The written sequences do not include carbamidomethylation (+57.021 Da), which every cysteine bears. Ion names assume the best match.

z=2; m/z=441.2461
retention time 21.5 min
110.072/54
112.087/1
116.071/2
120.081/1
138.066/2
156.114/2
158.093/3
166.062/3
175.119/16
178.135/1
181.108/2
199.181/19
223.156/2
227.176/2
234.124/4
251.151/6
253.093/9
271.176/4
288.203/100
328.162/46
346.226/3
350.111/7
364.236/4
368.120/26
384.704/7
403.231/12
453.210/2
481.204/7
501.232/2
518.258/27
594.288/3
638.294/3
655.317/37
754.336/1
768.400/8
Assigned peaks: y1 (175.12), y2 (288.20), y3 (403.23), y4 (518.26), y5 (655.32), y5++ (328.16), y6 (768.40), y6++ (384.70), b2 (227.18), b3 (364.24), b5 (594.29), y1-NH3 (158.09), y2-NH3 (271.18), y4-NH3 (501.23), y5-NH3 (638.29), b3-H2O (346.23), a2 (199.18), internal LH-CO (223.16), internal LH (251.15), internal HD (253.09), internal HDD (368.12), internal LHDD (481.20), imm(H) (110.07), imm(R-NH3) (112.09)
Suggested sequence: LLHDDIR (confidence 99%)
Modifications: none
Theoretical neutral mass: 880.4767 Da
Mass error: +1.1 ppm
Bonds covered: 6 of 6
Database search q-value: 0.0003
Protein match: Probable nicotinate-nucleotide pyrophosphorylase [carboxylating] (nadC, A0AAP3YCF8)
Species: Bacillus amyloliquefaciens

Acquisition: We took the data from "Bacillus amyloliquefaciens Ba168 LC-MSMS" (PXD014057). The material is from Bacillus amyloliquefaciens. Sample conditions: strain: Ba168 (CGMCC 6462); material: culture supernatant proteins; medium: inorganic nitrogen medium (glucose, ammonium sulfate); time: 72 h; extract: ammonium sulfate precipitate, tryptic digest. Proteolysis was carried out with trypsin. Instrument | Q Exactive.